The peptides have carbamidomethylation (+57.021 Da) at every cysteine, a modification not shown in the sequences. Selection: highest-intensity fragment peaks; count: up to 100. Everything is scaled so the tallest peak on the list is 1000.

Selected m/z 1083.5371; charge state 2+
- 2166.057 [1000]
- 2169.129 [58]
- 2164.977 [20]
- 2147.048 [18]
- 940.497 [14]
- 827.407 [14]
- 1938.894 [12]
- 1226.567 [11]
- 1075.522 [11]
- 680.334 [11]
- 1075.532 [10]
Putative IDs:
#1 LISDNHFIFYNNLESPDK - uncertain
Measured neutral mass: 2165.060 Da
Peak labels:
b6 680.334
b7 827.407
b8 940.497
y10 1226.567
parent 2166.057

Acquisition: Sample source (organism): Chryseobacterium nematophagum. Conditions of this sample: material: culture supernatant (secreted proteins); time: overnight culture; extract: TCA precipitation. Proteolytic enzyme: trypsin. These spectra were measured on timsTOF HT.